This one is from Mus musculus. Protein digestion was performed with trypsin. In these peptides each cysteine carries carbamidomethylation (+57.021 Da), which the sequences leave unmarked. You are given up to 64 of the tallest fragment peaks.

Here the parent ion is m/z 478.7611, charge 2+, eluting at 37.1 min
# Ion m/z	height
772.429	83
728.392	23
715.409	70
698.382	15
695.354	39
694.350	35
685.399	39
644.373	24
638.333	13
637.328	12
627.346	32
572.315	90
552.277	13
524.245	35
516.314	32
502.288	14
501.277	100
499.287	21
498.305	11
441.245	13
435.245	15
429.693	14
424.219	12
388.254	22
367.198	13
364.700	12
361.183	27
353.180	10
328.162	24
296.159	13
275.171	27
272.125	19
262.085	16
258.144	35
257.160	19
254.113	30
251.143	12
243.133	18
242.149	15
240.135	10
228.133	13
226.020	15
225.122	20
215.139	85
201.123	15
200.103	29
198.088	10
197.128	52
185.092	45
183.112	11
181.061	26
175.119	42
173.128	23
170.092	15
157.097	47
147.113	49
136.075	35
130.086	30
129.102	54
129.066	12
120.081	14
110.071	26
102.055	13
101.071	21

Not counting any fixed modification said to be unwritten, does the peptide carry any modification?
No modification to report.

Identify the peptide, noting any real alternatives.
SPSLAPTQR
Confidence: very high

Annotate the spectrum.
101.071 (Q immonium) | 157.097 (a2) | 175.119 (y1) | 185.092 (b2) | 251.143 (y4^2) | 254.113 (b3-18) | 272.125 (b3) | 367.198 (b4-18) | 435.245 (y8^2) | 501.277 (y4) | 572.315 (y5) | 685.399 (y6) | 772.429 (y7)